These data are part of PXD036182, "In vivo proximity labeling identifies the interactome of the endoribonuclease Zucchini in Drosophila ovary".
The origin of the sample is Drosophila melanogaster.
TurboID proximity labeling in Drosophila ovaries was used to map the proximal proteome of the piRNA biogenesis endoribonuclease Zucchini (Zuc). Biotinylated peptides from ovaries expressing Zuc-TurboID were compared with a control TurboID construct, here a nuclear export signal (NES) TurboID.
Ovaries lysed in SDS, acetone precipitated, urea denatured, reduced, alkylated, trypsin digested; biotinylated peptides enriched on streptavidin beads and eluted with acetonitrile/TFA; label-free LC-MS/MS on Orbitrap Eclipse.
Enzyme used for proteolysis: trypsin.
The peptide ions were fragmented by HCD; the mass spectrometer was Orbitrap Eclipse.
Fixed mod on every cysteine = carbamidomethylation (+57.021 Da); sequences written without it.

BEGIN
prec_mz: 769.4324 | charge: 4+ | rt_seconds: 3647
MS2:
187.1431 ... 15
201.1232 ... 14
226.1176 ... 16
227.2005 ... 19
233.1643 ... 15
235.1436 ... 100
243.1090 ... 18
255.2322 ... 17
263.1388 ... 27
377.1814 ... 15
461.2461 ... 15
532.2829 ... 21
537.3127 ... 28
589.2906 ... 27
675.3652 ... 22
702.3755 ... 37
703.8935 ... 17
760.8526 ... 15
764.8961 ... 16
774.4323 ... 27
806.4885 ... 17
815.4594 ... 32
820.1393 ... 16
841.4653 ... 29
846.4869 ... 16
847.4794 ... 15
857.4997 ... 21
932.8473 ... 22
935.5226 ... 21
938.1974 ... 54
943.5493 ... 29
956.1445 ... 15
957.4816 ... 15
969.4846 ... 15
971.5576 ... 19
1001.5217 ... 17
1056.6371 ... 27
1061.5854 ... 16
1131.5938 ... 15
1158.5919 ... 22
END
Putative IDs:
- YVNQLETKASSSKELNLLLKILAQGGEK [probable]
Modifications: none
Formula: C136H232N36O44
Precursor error: -0.6 ppm
Bonds covered: 8 of 27
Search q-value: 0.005
Neutral mass: 3073.700 Da
Marked peaks:
m/z 235.14: a(2)
m/z 243.11: int. NQ
m/z 263.14: b(2)
m/z 377.18: b(3)
m/z 589.29: y(6)
m/z 702.38: y(7)
m/z 703.89: y(26)++++
m/z 815.46: y(8)
m/z 857.50: y(24)+++
m/z 938.20: y(26)+++
m/z 943.55: y(9)
m/z 1001.52: b(18)-NH3++
m/z 1056.64: y(10)